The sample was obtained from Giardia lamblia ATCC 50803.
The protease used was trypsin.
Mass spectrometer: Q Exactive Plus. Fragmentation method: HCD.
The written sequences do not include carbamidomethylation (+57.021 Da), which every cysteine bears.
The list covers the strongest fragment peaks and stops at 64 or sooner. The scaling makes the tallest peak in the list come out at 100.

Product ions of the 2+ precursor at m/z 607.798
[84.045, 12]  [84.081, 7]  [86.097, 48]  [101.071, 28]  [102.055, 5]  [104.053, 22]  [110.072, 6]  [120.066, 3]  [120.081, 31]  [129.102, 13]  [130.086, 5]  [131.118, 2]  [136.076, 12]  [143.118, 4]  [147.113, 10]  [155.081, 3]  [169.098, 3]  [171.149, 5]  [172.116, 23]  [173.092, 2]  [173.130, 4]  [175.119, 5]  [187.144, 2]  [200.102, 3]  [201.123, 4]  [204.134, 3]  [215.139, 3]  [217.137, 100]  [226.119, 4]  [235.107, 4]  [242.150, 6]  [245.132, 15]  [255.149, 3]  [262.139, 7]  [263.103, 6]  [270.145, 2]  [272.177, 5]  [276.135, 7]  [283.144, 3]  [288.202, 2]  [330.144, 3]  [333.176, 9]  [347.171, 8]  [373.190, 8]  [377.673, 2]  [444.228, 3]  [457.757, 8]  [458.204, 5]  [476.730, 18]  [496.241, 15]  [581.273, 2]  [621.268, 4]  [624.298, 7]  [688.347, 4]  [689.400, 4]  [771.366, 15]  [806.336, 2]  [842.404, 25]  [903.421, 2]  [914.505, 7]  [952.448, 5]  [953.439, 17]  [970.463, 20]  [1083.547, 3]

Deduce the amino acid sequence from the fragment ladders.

Precursor m/z 607.798 at 2+ works out to 1213.581 Da neutral mass.

y ladder (C-terminus first), start = water + proton (19.018):
y1 147.113: +128.095 = K
y2 262.139: +115.026 = D
y3 333.176: +71.037 = A
y4 496.241: +163.065 = Y
y5 624.298: +128.057 = Q
y6 771.366: +147.068 = F
y7 842.404: +71.038 = A
y8 970.463: +128.059 = Q
y9 1083.547: +113.084 = L/I
The whole peptide (MH+) lies 131.04 above the last y ion, matching M

b ladder (N-terminus first), start = proton (1.007):
b2 245.132: +244.125 = a gap, perhaps F + P, or L/I + M
b3 373.190: +128.058 = Q
b4 444.228: +71.038 = A

The peptide matched here is MIQAFQYADK; its mass is calculated as 1213.580 Da. These steps cannot tell L from I.

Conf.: confident
Fragment matches: 147.113 = y1+ | 262.139 = y2+ | 333.176 = y3+ | 496.241 = y4+ | 624.298 = y5+ | 771.366 = y6+ | 842.404 = y7+ | 970.463 = y8+ | 1083.547 = y9+ | 245.132 = b2+ | 373.190 = b3+ | 444.228 = b4+ | 129.102 = y1-H2O+ | 130.086 = y1-NH3+ | 377.673 = y6-NH3++ | 952.448 = y8-H2O+ | 476.730 = y8-H2O++ | 217.137 = a2+ | 200.102 = int. QA | 235.107 = int. YA | 242.150 = int. IQ | 276.135 = int. FQ | 347.171 = int. QAF | 84.045 = imm. Q-NH3 | 84.081 = imm. K-NH3 | 86.097 = imm. L/I | 101.071 = imm. Q | 104.053 = imm. M | 120.081 = imm. F | 136.076 = imm. Y